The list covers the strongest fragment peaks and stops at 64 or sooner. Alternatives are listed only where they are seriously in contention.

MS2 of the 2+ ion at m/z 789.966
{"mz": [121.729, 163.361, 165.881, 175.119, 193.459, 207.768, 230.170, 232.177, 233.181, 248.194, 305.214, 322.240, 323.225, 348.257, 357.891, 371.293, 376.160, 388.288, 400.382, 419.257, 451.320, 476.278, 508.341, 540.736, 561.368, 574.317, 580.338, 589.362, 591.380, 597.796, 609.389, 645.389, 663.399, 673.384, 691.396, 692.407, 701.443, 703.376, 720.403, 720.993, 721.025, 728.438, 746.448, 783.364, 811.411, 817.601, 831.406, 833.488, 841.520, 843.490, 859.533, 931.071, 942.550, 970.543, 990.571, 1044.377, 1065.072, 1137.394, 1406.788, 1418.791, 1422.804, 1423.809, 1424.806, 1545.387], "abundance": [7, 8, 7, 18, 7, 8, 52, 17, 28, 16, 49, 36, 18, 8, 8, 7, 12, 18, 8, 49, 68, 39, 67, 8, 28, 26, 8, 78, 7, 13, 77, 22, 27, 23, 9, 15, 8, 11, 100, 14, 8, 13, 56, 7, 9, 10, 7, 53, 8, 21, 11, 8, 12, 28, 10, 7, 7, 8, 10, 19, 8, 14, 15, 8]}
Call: (+304.21)-NGLMLHTGK(+304.21)
Posterior probability: 0.99
Theoretical neutral mass: 1577.9209 Da
Cleavages seen: 8 of 8
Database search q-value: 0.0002
Measured neutral mass: 1577.917 Da
Marked peaks: cleaved tag 305.214, b1 419.257, y1 451.320, b2 476.278, y2 508.341, a3 561.368, b3 589.362, y3-H2O 591.380, y3 609.389, a4 692.407, b4-NH3 703.376, b4 720.403, y4-H2O 728.438, y4 746.448, b5 833.488, y5-H2O 841.520, y5 859.533, a6 942.550, b6 970.543, y6 990.571

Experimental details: Sample species: Rattus norvegicus. Experimental condition: material: whole brain. Peptides were generated by digestion with trypsin. Instrument = Orbitrap Fusion; fragmentation = HCD.